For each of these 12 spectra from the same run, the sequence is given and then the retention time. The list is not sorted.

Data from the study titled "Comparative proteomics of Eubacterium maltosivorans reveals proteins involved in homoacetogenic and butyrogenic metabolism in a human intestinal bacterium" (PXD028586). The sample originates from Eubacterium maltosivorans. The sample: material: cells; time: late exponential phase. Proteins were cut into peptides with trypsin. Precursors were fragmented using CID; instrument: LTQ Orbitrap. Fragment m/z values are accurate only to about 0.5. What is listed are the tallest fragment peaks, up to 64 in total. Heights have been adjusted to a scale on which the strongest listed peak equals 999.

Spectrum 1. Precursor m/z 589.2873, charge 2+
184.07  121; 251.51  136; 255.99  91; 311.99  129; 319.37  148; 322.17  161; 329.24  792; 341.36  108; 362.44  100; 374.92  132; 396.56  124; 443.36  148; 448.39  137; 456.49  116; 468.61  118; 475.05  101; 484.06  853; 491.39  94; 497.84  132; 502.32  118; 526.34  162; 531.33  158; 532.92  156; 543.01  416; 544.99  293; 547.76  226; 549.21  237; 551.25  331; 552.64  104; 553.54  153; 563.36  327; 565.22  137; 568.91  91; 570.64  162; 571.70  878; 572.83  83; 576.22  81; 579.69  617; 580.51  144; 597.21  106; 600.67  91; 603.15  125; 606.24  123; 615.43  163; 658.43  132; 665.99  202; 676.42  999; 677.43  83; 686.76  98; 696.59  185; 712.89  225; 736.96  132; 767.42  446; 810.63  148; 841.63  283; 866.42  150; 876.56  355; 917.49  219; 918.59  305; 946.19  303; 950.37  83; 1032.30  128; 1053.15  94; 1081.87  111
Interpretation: DSVTVLDESGR 0.99
Annotation:
319.37 y3
448.39 y4
502.32 b5
563.36 y5
615.43 b6
658.43 y6-H2O
676.42 y6
677.43 y6 M+1
876.56 y8
tR = 34.3 min

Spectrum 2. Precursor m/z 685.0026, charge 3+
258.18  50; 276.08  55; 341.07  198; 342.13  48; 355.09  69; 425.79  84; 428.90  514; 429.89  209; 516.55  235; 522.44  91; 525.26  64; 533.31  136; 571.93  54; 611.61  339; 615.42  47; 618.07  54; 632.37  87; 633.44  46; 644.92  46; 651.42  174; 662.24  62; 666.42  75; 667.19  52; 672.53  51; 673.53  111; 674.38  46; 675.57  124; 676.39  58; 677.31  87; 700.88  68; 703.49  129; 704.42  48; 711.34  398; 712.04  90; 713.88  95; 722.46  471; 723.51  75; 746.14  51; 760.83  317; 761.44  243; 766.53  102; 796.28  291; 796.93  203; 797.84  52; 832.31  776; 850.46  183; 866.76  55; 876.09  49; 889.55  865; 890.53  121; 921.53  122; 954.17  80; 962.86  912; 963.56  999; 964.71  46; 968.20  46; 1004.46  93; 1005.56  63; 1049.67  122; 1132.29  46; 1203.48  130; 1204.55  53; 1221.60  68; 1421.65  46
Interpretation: KFDAAVAEGDQAKAEEAFR 0.99
Annotation:
425.79 y7^2
516.55 y9-H2O^2
522.44 y4
525.26 y9^2
533.31 b5
611.61 y11^2
615.42 b6-NH3
632.37 b6
651.42 y5
666.42 b13^2
703.49 b7
711.34 y13^2
722.46 y6
723.51 y6 M+1
760.83 y14^2
766.53 b15^2
796.28 y15^2
832.31 y16^2
850.46 y7
866.76 b17^2
889.55 b9 or y17^2
921.53 y8
954.17 y18-H2O^2
962.86 y18^2
1004.46 b10
1005.56 b10 M+1
1049.67 y9
1221.60 y11
1421.65 y13
tR = 72.1 min

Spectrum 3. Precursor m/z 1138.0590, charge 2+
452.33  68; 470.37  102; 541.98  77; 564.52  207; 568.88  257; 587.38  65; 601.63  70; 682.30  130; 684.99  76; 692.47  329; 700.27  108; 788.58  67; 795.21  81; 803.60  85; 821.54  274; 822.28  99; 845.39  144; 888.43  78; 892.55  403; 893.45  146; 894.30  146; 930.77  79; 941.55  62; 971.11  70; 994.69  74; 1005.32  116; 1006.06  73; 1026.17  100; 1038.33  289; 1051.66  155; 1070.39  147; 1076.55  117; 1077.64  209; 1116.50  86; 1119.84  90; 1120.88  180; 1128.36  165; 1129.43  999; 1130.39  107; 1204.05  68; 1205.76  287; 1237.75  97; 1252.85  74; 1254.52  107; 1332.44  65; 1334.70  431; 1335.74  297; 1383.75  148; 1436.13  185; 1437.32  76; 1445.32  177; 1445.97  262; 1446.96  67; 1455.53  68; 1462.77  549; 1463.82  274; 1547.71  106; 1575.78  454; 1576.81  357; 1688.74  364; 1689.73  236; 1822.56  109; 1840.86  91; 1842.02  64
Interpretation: EASEAVLLQEEALAEKEMER 0.99
Annotation:
470.37 b5-H2O
564.52 y4
587.38 b6
682.30 b7-H2O
692.47 y5
700.27 b7
788.58 y13^2
803.60 y6-H2O
821.54 y6
845.39 y14^2
892.55 y7
893.45 y7 M+1
941.55 b9
994.69 y17^2
1038.33 y18^2
1070.39 b10
1076.55 y9
1129.43 precursor-H2O^2
1205.76 y10
1252.85 b12-H2O
1334.70 y11
1335.74 y11 M+1
1383.75 b13
1462.77 y12
1463.82 y12 M+1
1575.78 y13
1576.81 y13 M+1
1688.74 y14
1689.73 y14 M+1
1840.86 b17
tR = 109.0 min

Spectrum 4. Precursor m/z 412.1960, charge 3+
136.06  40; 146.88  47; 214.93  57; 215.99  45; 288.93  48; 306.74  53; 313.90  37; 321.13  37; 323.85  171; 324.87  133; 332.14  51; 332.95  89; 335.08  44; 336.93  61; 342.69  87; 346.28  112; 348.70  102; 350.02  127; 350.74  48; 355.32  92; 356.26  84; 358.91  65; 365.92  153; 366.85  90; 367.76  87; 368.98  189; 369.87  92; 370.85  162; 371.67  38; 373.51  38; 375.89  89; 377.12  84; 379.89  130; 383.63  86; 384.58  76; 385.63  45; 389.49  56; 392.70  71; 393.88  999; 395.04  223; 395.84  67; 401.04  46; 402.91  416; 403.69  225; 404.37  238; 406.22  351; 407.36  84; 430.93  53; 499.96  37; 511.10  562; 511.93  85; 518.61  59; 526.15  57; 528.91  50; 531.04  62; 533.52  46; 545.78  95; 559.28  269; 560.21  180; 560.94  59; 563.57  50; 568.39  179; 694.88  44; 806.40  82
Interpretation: VDTLDDGDKEK 0.98
Annotation:
288.93 y5^2
346.28 y6^2
404.37 y3
406.22 precursor-H2O^3
511.10 y9^2
559.28 y10-H2O^2 or y5-NH3
568.39 y10^2
806.40 y7
tR = 7.6 min

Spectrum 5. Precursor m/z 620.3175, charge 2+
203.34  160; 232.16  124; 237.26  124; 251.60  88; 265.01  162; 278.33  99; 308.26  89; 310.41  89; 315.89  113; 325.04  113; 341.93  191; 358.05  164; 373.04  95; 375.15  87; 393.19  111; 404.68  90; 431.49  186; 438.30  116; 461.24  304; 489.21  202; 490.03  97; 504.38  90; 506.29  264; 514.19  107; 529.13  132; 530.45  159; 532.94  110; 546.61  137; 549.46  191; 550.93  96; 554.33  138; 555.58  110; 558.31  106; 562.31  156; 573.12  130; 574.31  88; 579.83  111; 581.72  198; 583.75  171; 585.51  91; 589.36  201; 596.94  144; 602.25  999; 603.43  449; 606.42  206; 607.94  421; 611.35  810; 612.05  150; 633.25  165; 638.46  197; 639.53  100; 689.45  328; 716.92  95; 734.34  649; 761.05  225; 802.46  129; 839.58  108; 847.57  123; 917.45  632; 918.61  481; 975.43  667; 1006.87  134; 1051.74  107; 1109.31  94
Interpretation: TYGAITATGQEK 0.99
Annotation:
265.01 b2
375.15 b4-H2O
393.19 b4
461.24 y4
506.29 b5
562.31 y5
589.36 b6-H2O
611.35 precursor-H2O^2
633.25 y6
734.34 y7
847.57 y8
975.43 y10
tR = 20.7 min

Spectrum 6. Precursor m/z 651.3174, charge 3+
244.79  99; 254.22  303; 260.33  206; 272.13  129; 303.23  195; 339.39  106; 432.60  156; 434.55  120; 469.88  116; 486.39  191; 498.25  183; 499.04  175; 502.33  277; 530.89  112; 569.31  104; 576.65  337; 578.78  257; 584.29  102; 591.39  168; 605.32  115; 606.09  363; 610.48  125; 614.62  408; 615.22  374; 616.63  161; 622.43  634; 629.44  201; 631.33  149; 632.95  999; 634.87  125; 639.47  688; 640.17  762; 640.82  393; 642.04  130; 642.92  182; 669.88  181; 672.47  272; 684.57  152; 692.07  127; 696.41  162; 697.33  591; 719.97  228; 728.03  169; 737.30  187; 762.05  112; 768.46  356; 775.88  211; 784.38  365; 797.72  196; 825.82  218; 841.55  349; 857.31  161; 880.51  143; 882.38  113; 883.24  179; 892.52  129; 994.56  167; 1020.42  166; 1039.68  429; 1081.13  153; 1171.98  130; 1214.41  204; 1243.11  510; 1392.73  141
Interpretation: GLTLIASEFEEAMQEQR 0.99
Annotation:
254.22 b3-H2O
272.13 b3
303.23 y2
498.25 b5
569.31 b6
584.29 y9^2
622.43 b12-H2O^2
631.33 b12^2
697.33 b13^2
728.03 y12^2
784.38 y13^2
825.82 b15^2
880.51 b16-H2O^2
1020.42 y8
1392.73 b13
tR = 122.2 min

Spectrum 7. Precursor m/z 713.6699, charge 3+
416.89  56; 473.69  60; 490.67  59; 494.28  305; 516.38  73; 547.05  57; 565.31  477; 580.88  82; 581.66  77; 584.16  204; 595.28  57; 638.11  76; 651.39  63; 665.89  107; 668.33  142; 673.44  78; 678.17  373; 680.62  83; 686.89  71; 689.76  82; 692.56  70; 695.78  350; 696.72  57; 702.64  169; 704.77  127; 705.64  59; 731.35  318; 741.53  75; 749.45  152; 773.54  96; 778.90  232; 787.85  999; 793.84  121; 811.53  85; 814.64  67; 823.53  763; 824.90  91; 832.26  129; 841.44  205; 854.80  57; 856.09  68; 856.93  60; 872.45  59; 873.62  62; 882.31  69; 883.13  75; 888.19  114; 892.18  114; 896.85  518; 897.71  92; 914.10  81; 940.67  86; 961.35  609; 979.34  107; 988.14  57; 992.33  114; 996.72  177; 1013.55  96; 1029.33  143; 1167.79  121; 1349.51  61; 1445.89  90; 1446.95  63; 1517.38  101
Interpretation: KAINDGLEMGMDDAIAFEAK 0.99
Annotation:
494.28 y4
565.31 y5
580.88 b11^2
584.16 y11^2
678.17 y6
686.89 b13-H2O^2
695.78 b13^2
731.35 b14^2
749.45 y7
778.90 b15-H2O^2
787.85 b15^2
823.53 b16^2
841.44 b8
888.19 b17-H2O^2
896.85 b17^2
914.10 y17^2
961.35 b18^2
979.34 y9
988.14 b19-H2O^2
1029.33 b10
tR = 109.0 min

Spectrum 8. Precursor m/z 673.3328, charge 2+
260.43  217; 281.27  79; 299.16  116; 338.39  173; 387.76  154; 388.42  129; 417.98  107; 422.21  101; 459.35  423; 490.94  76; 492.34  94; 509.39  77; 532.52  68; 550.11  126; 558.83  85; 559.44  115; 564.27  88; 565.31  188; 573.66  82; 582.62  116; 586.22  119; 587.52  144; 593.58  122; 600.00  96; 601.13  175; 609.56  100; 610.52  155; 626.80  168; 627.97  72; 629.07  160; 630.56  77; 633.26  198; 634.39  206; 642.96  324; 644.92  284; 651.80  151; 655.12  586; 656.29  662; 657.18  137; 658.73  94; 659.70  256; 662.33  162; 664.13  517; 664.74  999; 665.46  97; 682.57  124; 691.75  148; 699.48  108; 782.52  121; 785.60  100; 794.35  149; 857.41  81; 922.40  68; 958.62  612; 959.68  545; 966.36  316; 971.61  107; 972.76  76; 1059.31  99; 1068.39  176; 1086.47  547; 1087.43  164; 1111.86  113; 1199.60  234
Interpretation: NDGTPAKTADDLK 0.99
Annotation:
558.83 y11^2
662.33 y6
664.74 precursor-H2O^2
958.62 y9
971.61 b10
972.76 b10 M+1
1086.47 b11
1087.43 b11 M+1
1199.60 b12
tR = 10.0 min

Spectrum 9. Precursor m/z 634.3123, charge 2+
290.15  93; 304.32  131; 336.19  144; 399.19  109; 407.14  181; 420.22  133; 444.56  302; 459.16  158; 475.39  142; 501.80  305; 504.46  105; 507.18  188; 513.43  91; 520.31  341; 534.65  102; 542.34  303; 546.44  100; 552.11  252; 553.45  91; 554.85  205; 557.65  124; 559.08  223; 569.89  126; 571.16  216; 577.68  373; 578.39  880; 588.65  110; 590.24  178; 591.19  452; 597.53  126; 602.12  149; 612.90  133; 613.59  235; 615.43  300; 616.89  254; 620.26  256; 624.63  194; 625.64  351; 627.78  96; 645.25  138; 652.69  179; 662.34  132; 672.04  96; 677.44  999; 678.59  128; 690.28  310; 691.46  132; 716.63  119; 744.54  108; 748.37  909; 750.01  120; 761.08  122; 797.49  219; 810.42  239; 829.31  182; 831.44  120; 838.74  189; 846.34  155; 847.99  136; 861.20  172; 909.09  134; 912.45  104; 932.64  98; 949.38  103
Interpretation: YGDALAVASSADK 0.99
Annotation:
336.19 b3
407.14 b4
420.22 y4
507.18 y5
520.31 b5
578.39 y6
591.19 b6
625.64 precursor-H2O^2
677.44 y7
678.59 y7 M+1
690.28 b7
691.46 b7 M+1
748.37 y8
932.64 y10
tR = 42.6 min

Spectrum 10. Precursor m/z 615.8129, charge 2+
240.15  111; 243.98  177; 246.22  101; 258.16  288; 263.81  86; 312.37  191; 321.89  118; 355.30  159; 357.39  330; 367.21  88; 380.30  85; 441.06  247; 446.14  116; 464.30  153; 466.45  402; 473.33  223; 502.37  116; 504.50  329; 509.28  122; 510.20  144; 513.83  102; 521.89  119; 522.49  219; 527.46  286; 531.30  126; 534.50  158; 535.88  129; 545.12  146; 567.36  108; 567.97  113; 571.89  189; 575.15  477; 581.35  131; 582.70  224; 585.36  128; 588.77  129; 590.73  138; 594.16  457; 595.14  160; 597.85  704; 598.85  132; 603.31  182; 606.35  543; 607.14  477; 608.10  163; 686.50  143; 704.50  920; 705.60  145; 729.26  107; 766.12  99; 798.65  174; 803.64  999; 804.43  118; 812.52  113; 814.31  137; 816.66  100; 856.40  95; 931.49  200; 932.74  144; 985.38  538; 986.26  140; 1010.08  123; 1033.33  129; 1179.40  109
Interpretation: AVEKVEAEEAR 0.90
Annotation:
246.22 y2
466.45 y8^2
504.50 y4
527.46 b5
575.15 y5
606.35 precursor-H2O^2
704.50 y6
705.60 y6 M+1
803.64 y7
856.40 b8
931.49 y8
985.38 b9
986.26 b9 M+1
tR = 8.4 min

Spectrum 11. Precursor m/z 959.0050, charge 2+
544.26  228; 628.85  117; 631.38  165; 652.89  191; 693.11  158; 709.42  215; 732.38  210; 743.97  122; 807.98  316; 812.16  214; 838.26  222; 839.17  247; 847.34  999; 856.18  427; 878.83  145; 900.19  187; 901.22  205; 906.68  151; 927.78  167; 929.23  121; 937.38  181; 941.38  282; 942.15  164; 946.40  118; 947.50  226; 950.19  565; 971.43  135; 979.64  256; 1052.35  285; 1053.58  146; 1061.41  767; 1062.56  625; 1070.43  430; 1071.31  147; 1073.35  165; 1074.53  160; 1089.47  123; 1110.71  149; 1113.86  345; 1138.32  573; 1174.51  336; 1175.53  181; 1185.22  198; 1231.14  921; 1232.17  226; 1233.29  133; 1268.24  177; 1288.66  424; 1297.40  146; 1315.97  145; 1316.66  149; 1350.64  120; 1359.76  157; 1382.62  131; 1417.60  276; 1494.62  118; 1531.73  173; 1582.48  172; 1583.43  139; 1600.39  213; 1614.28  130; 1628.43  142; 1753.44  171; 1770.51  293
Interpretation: VWTLENIDVDTSNIGLK 0.99
Annotation:
544.26 y5
631.38 y6
709.42 y13^2
732.38 y7
838.26 b7-H2O
847.34 y8
856.18 b7
946.40 y9
950.19 precursor-H2O^2
971.43 b8
1052.35 b9-H2O
1061.41 y10
1062.56 y10 M+1
1070.43 b9
1071.31 b9 M+1
1174.51 y11
1175.53 y11 M+1
1288.66 y12
1417.60 y13
tR = 115.3 min

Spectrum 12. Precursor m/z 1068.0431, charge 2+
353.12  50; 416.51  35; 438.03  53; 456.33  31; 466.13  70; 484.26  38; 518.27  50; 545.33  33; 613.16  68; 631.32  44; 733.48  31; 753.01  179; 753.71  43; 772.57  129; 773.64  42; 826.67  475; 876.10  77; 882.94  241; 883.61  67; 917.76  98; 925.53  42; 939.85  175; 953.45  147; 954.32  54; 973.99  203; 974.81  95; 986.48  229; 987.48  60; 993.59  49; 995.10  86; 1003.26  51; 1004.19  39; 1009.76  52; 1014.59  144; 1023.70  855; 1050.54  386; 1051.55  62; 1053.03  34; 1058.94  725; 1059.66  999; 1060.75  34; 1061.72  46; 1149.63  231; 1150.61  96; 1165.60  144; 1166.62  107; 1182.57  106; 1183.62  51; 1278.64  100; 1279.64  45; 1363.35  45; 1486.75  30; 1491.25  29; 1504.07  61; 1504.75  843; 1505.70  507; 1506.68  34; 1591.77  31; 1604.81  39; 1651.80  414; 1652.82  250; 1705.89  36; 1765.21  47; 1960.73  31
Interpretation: EQLIFPEIDYDKVEQIR 0.90
Annotation:
353.12 b3-H2O
456.33 a4
466.13 b4-H2O
484.26 b4
545.33 y4
631.32 b5
753.01 y12^2
772.57 y6
773.64 y6 M+1
826.67 y13^2
882.94 y14^2
939.85 y15^2
953.45 b8-NH3
954.32 b8-NH3 M+1
1050.54 y8
1051.55 y8 M+1
1058.94 precursor-H2O^2
1165.60 y9
1166.62 y9 M+1
1278.64 y10
1279.64 y10 M+1
1486.75 y12-H2O
1504.75 y12
1505.70 y12 M+1
1651.80 y13
1652.82 y13 M+1
tR = 111.2 min